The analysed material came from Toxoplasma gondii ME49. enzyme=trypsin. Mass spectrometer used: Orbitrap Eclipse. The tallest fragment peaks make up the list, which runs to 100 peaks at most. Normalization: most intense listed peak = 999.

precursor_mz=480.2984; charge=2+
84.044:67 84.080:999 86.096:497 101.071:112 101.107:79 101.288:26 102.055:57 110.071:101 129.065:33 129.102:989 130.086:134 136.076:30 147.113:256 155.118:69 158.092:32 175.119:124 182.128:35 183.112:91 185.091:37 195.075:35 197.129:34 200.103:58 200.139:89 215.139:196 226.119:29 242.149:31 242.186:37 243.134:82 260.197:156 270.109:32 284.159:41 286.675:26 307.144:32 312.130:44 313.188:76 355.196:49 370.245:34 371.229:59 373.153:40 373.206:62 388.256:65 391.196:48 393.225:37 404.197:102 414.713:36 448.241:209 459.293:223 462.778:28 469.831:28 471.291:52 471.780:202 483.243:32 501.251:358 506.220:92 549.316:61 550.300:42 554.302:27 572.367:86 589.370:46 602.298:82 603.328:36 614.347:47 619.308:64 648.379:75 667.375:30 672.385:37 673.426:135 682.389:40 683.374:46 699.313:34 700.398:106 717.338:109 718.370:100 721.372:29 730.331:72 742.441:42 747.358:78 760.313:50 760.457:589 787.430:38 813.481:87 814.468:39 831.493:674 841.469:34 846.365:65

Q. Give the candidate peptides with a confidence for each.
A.
* KASTIAQLK (confidence 0.99)

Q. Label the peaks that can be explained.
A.
84.04,imm Q-NH3
84.08,imm K-NH3
86.10,imm L/I
101.07,imm Q
101.11,a1
129.10,y1-H2O
130.09,y1-NH3
147.11,y1
182.13,b2-H2O
183.11,b2-NH3
197.13,int. TI-H2O
200.10,int. AQ
200.14,b2
215.14,int. TI
242.15,b5-H2O 2+
242.19,y2-H2O
260.20,y2
286.68,b6 2+
313.19,int. IAQ
370.25,y3-H2O
371.23,y3-NH3
373.21,int. ASTI
388.26,y3
459.29,y4
471.29,precursor-H2O 2+
471.78,precursor-NH3 2+
673.43,y6
682.39,b7-H2O
683.37,b7-NH3
700.40,b7
742.44,y7-H2O
760.46,y7
813.48,b8
814.47,y8-NH3
831.49,y8